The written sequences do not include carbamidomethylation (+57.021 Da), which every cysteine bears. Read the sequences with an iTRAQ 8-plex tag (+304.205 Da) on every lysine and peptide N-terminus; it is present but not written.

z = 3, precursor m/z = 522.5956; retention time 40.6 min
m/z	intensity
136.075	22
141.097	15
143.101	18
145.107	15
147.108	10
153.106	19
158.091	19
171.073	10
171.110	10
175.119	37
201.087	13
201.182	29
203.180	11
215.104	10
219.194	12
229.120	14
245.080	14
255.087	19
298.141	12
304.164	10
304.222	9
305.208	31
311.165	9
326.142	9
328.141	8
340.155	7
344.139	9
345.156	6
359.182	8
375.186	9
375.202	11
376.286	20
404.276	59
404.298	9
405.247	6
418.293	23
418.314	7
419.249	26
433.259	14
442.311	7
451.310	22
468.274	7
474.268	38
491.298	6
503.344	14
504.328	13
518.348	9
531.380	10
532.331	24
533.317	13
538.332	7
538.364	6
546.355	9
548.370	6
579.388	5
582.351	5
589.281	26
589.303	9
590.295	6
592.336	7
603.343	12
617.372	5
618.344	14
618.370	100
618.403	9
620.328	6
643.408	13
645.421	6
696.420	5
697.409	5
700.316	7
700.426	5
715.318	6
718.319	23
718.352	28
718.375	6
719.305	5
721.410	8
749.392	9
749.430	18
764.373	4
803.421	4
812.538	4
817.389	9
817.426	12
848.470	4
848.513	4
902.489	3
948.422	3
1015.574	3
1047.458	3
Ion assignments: 175.119 -> y1 +R | 304.164 -> y2 +E | 375.202 -> y3 +A | 474.268 -> y4 +V | 589.303 -> y5 +D | 817.389 -> y7 +VE | 404.276 -> b1 +V | 503.344 -> b2 +V | 618.370 -> b3 +D | 749.430 -> b4 +M | 848.470 -> b5 +V | 158.091 -> y1-NH3 | 229.120 -> y4-NH3²⁺ | 700.316 -> y6-H2O | 376.286 -> a1
Candidates:
1) VVDMVEDVAER - almost certain, 99%
Modified residues: only the fixed ones | Molecular formula: C59[13C]7H112N17[15N]O23S | Explained intensity: 31% | Observed mass: 1564.765 Da

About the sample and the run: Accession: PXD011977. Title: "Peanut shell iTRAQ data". Material from Arachis hypogaea was analysed. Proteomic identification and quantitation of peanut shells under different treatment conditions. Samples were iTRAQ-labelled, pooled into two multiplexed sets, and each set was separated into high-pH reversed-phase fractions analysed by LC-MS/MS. Conditions of this sample: run type: fraction series; material: shell; extract: high-pH reversed-phase peptide fraction; itraq channels: mixed treatment conditions. The peptides result from digestion with trypsin. Instrument of acquisition: TripleTOF 5600.